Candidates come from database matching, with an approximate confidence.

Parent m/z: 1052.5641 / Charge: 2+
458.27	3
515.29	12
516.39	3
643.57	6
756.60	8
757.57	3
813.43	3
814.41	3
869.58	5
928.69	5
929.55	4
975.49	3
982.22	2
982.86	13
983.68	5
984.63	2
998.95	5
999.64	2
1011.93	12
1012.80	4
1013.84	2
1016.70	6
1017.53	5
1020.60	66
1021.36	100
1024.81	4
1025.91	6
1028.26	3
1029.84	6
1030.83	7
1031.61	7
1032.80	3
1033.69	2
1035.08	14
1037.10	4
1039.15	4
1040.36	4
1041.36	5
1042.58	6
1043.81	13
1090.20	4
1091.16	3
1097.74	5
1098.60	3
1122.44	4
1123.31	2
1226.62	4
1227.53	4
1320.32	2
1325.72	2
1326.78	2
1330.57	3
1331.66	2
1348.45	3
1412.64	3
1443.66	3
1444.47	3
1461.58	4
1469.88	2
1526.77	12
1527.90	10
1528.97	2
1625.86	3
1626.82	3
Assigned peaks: 458.27 y4 | 515.29 y5 | 643.57 y6 | 756.60 y7 | 869.58 y8 | 982.86 y9 | 1097.74 y10 | 1325.72 y12 | 1469.88 y14 | 1526.77 y15 | 1625.86 y16 | 1122.44 b11 | 1330.57 b13-H2O | 1443.66 b14-H2O | 1043.81 precursor-H2O 2+ | 516.39 y5 13C | 757.57 y7 13C | 983.68 y9 13C | 1098.60 y10 13C | 1123.31 b11 13C | 1326.78 y12 13C | 1331.66 b13-H2O 13C | 1444.47 b14-H2O 13C | 1527.90 y15 13C | 1626.82 y16 13C
Match: TM(ox)TEVGGSVEDLILKGPITK (confidence 0.99)
Mods: oxidation on M2; Chemical formula: C91H158N22O32S; Precursor error: +0.2 ppm; Cleavages seen: 11 of 19; Protein match: Cathepsin D (Ctsd, P18242); Position in protein: 35-54; Protein's organism: Mus musculus

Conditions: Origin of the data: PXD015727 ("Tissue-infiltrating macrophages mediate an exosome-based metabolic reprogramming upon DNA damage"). The sample derives from Mus musculus. Sample details: run type: fraction series; material: bone marrow-derived macrophage conditioned medium; medium: serum-free medium; time: 24 hours culture; extract: SDS-PAGE gel slices, in-gel trypsin digest. Protease: trypsin. The measurements were made on LTQ Orbitrap. Fragment masses are of low resolution, good to about 0.5 m/z.